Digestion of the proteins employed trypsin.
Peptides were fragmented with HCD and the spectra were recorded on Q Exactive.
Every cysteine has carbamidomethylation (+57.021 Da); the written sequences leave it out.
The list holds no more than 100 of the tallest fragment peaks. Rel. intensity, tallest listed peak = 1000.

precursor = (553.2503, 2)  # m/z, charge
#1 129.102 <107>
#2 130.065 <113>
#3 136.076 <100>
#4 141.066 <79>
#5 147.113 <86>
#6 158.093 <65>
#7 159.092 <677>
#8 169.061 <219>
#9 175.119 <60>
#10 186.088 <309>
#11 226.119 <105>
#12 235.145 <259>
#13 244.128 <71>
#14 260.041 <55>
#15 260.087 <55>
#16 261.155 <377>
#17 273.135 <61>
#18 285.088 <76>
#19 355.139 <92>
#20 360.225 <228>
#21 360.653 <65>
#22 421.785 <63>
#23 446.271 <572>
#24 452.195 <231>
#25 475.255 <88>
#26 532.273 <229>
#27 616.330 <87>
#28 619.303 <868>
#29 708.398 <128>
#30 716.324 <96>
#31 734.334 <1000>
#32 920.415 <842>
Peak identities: 147.113 y1+ +K, 261.155 y2+ +N, 360.225 y3+ +V, 475.255 y4+ +D, 532.273 y5+ +G, 619.303 y6+ +S, 734.334 y7+ +D, 920.415 y8+ +W, 186.088 b2+ +AN, 129.102 y1-H2O+, 244.128 y2-NH3+, 716.324 y7-H2O+, 452.195 y8-NH3++, 169.061 b2-NH3+, 355.139 b3-NH3+, 158.093 a2+, 260.087 int(DSG), 159.092 imm(W)
Rank 1: ANWDSGDVNK
Conf.: very strong, 99%
Could also be: none in contention
Mods: none; Calculated mass: 1104.4836 Da; Precursor error: +2.2 ppm; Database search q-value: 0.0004; Observed mass: 1104.486 Da; Residues whose order the peaks leave open: A1-N2